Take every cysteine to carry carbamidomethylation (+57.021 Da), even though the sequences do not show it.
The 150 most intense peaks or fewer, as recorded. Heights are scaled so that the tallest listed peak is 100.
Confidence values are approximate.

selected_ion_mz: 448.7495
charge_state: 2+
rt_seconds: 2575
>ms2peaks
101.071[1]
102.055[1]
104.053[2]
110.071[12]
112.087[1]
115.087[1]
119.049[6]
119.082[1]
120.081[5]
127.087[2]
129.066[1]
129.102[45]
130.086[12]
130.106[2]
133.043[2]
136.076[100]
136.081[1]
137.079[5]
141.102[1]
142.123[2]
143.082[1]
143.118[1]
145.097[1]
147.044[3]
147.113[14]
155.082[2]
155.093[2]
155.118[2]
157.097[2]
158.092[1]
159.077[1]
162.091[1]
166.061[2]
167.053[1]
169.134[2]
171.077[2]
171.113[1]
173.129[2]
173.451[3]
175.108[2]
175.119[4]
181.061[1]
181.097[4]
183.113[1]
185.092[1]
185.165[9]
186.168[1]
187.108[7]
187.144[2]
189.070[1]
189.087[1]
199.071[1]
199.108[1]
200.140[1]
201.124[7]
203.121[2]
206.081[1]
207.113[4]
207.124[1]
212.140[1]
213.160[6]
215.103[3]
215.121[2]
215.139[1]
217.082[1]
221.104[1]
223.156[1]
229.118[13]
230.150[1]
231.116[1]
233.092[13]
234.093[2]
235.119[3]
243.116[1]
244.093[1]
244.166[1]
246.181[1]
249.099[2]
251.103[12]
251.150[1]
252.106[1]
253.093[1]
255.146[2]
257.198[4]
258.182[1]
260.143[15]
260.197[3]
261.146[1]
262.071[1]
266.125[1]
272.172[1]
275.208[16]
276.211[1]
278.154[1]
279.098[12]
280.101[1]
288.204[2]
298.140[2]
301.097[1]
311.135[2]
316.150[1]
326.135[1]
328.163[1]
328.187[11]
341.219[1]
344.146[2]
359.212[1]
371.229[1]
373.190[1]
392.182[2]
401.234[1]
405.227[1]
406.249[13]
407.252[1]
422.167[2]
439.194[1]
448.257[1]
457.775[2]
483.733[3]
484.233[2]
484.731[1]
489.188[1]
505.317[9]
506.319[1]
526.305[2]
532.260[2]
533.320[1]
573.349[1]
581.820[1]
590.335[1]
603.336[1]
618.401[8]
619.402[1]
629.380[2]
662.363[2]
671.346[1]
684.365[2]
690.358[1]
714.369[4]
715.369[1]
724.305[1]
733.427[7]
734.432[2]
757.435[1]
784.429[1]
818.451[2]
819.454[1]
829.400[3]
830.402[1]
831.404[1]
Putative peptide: YDIVMKK, probability 0.99
Precursor error: +0.8 ppm; Cleavages seen: 6 of 6; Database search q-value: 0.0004
Peak labels: 136.076 is Imm-Y, 129.102 is y1-H2O, 275.208 is y2, 260.143 is int(MK), 147.113 is y1, 229.118 is int(DI), 406.249 is y3, 130.086 is y1-NH3, 251.103 is a2, 279.098 is b2, 328.187 is int(DIV), 505.317 is y4, 185.165 is int(IV-CO), 618.401 is y5, 201.124 is int(DI-CO), 733.427 is y6, 213.160 is int(IV), 137.079 is Imm-Y 13C, 257.198 is y2-H2O, 392.182 is b3, 130.106 is y1-H2O 13C, 104.053 is Imm-M, 203.121 is int(VM-CO), 734.432 is y6 13C, 407.252 is y3 13C, 258.182 is y2-NH3, 186.168 is int(IV-CO) 13C, 276.211 is y2 13C, 231.116 is int(VM), 280.101 is b2 13C, 261.146 is int(MK) 13C, 619.402 is y5 13C, 506.319 is y4 13C, 252.106 is a2 13C, 359.212 is int(VMK)

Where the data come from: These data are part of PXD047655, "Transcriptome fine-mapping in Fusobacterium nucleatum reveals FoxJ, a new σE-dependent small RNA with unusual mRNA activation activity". Material from Fusobacterium nucleatum subsp. nucleatum ATCC 23726 was analysed. Sample conditions: strain: ATCC 23726; material: cells; genome: NZ_CP028109.1. Enzymatic digestion was performed using trypsin. How were the spectra acquired? On Orbitrap Fusion, using HCD.